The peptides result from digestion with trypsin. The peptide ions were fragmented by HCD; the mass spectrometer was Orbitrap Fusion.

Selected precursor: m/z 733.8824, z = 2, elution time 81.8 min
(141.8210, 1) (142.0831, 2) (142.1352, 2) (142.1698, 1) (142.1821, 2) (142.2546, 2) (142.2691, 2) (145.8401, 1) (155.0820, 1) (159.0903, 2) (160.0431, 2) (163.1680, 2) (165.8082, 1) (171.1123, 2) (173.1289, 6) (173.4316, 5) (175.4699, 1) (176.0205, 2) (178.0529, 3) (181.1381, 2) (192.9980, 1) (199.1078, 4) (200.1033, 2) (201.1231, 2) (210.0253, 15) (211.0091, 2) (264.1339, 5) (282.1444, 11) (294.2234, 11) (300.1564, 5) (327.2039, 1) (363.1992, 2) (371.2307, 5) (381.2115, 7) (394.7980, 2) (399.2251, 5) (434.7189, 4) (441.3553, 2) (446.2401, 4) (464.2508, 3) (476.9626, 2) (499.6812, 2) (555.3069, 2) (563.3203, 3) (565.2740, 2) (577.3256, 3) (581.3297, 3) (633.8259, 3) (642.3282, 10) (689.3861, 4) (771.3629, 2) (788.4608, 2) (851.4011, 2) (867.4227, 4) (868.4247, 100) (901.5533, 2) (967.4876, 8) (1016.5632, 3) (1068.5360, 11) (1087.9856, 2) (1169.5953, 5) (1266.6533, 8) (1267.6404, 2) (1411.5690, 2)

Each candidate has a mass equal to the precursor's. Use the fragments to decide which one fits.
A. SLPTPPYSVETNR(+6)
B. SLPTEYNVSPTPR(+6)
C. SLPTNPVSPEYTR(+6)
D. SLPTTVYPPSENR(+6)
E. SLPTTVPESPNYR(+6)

The answer is E. b and y ions matched: 7 for A, 8 for B, 7 for C, 10 for D and 13 for E.

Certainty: 0.99
Interpreted peaks:
181.1381,y1
555.3069,y4
642.3282,y5
771.3629,y6
868.4247,y7
434.7189,y7^2
967.4876,y8
1068.5360,y9
1169.5953,y10
1266.6533,y11
633.8259,y11^2
201.1231,b2
399.2251,b4
851.4011,y7-NH3
381.2115,b4-H2O
581.3297,b6-H2O
173.1289,a2
371.2307,a4
171.1123,int. PT-CO
199.1078,int. PT
282.1444,int. PTT-H2O
300.1564,int. PTT